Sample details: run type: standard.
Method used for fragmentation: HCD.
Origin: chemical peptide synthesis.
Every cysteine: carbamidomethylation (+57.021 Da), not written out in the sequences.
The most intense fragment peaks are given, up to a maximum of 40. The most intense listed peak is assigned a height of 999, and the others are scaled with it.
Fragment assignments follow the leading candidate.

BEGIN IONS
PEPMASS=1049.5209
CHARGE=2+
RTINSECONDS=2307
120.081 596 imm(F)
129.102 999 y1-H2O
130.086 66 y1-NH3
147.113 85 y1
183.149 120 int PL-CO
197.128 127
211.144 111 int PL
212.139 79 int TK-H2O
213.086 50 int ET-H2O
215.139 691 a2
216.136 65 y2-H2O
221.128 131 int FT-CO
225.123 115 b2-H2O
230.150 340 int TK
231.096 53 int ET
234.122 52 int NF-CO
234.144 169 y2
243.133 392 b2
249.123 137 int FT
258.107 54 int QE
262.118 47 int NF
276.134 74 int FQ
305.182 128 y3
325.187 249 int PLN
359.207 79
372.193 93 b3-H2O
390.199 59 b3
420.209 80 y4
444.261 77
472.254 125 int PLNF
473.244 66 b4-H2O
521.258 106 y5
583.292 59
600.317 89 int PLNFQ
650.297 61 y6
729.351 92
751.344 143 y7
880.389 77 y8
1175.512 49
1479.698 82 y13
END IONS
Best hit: EIFTKPLNFQETETDASK
ID confidence: 99%
Formula: C93H144N22O33; Theoretical neutral mass: 2097.0266 Da; Precursor error: +0.3 ppm; Bond coverage: 11 of 17; Measured neutral mass: 2097.027 Da